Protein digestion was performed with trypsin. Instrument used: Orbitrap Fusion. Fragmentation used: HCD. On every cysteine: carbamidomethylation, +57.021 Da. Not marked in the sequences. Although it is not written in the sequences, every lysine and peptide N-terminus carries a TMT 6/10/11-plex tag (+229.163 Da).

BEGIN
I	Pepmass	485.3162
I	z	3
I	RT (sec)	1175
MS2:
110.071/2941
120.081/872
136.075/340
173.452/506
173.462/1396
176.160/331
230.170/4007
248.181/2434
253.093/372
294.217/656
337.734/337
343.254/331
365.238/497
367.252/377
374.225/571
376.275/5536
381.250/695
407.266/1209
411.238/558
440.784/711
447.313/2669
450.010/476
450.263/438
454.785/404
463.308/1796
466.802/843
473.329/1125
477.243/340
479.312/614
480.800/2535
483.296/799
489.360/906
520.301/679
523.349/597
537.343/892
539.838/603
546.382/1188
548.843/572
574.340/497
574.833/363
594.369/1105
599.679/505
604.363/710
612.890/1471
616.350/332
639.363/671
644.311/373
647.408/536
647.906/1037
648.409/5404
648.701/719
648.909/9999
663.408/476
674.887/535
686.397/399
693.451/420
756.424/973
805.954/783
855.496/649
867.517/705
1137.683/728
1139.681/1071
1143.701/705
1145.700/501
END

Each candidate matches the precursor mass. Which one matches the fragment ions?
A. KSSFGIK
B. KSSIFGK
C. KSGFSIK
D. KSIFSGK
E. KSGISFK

A
Matched b and y ions per candidate: 11 for A, 7 for B, 7 for C, 5 for D and 6 for E.

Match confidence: 99%
Fragment matches:
120.081,F immonium
230.170,cleaved tag
294.217,b1 2+
337.734,b2 2+
376.275,y1
381.250,b3 2+
454.785,b4 2+
479.312,p-H2O 3+
483.296,b5 2+
489.360,y2
539.838,b6 2+
546.382,y3
693.451,y4
867.517,y6